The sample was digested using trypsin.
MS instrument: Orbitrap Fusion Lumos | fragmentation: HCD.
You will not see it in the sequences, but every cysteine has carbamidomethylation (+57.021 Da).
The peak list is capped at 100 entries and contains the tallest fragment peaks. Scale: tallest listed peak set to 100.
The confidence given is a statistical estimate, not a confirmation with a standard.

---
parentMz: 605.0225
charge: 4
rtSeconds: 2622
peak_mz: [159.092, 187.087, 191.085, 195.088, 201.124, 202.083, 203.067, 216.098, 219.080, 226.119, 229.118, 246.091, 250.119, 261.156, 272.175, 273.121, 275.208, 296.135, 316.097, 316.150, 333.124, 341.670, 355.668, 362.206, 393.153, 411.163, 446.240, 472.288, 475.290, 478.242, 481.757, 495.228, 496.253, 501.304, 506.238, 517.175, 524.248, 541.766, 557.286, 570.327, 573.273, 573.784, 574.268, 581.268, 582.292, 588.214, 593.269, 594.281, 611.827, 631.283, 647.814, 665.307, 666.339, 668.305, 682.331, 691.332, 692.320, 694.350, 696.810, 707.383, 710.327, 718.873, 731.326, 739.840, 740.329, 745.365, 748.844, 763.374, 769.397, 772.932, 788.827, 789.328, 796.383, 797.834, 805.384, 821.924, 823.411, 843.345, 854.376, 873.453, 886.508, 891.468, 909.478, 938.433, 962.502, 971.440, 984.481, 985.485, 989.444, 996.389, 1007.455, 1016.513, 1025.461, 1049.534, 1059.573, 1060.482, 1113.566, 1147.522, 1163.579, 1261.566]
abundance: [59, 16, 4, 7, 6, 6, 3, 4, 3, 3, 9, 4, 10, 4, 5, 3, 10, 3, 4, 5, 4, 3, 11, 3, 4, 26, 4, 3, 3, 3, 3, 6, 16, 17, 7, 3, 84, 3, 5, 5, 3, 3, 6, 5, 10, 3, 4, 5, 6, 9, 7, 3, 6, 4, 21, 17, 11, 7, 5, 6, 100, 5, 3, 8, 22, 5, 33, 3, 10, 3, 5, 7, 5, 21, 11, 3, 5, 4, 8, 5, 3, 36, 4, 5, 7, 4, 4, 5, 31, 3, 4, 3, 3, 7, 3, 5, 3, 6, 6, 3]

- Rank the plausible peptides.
  HGTDLWIDSMNSAPSHS[+79.9663]PEKK, 99%

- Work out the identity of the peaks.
  b_6 710.327
b_5 524.248
Imm-W 159.092
y_8-H3PO4 891.468
y_14-H3PO4^2 748.844
y_8 989.444
b_4 411.163
y_14^2 797.834
a_6 682.331
y_4 501.304
y_13-H3PO4^2 691.332
a_5 496.253
b_6-H2O 692.320
b_6^2 355.668
y_2 275.208
y_11-H3PO4^2 582.292
y_11^2 631.283
internal DL 229.118
y_15^2 854.376
b_2 195.088
b_5-H2O 506.238
y_12-H3PO4^2 647.814
y_14-NH3^2 789.328
y_9-H3PO4 962.502
y_10-H3PO4 1049.534
internal DL-CO 201.124
y_10 1147.522
y_11-H3PO4 1163.579
y_10^2 574.268
internal NS 202.083
y_6-H3PO4 707.383
y_8^2 495.228
y_14-H2O^2 788.827
b_8 938.433
b_7 823.411
internal IDS 316.150
y_12^2 696.810
y_5-H3PO4 570.327
y_9 1060.482
b_4-H2O 393.153
internal SMN 333.124
y_8-H3PO4^2 446.240
y_5 668.305
b_9-H2O 1007.455
internal MN 246.091
internal SM-CO 191.085
y_8-H2O 971.440
y_11 1261.566
internal DS 203.067
y_9-H3PO4^2 481.757
b_3 296.135
internal NSA 273.121
internal SM 219.080